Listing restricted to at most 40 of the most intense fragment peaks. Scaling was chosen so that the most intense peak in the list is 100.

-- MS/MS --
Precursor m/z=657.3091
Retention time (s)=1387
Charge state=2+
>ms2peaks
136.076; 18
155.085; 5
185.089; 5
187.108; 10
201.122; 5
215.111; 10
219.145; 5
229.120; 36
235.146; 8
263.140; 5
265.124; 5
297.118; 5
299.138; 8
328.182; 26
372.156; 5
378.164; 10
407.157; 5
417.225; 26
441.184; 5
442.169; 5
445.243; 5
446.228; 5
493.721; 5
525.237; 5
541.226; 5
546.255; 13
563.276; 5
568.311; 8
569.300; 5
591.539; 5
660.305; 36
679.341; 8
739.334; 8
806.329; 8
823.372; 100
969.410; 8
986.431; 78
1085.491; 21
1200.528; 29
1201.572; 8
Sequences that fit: {"IDVYYNEAGGGR": "high, 99%"}
Chemical formula: C57H84N16O20
Calculated mass: 1312.6048 Da
Protein match: Tubulin beta chain (LOC101497443, A0A1S2YM01)
Species: Cicer arietinum
Measured neutral mass: 1312.604 Da
Interpreted peaks: y8 823.372 | y9 986.431 | b2 229.120 | y7 660.305 | y11 1200.528 | b3 328.182 | y5 417.225 | y10 1085.491 | imm(Y) 136.076 | y6 546.255 | y2-NH3 215.111 | internal DVY 378.164 | internal VY-CO 235.146 | y8-NH3 806.329 | y9-NH3 969.410 | a2 201.122 | internal VY 263.140 | y6-NH3^2 265.124 | internal YNE 407.157 | y9^2 493.721 | internal DVYY 541.226

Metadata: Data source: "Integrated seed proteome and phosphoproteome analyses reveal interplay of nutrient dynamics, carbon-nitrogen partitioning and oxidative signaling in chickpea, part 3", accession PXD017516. The sample analysed here came from Cicer arietinum. The protein sample was treated with trypsin for digestion. Mass spectrometer: TripleTOF 6600.